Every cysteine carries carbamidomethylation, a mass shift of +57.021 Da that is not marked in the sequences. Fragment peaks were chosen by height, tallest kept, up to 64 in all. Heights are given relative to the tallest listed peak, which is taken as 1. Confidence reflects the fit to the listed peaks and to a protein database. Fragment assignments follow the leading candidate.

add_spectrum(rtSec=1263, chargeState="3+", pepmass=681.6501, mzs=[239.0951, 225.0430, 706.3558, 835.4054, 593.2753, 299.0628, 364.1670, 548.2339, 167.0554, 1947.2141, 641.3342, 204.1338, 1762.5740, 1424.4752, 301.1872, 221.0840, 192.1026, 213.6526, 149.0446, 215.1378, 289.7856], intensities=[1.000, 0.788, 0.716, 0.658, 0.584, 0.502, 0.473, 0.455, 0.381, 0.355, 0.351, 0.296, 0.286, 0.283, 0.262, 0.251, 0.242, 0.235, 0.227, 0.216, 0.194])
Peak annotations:
| m/z | ion |
|---|---|
| 706.3558 | y7+ |
| 835.4054 | y8+ |
| 593.2753 | y6+ |
| 364.1670 | y3+ |
| 548.2339 | b10++ |
| 204.1338 | y2+ |
Rank 1: TGVHHYDGNNIELGTACGK
How sure: 90%
Next best: -
Formula: C85H131N27O30S
Theoretical neutral mass: 2041.9276 Da
Share of listed intensity explained: 36%
Bond coverage: 6 of 18
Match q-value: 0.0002
Precursor neutral mass: 2041.928 Da
Residues the ladder does not order: T1-N10, G14-A16, G18-K19

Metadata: The sample was obtained from Elysia crispata. Enzymatic digestion was performed using trypsin. Instrument = Q Exactive; fragmentation = HCD.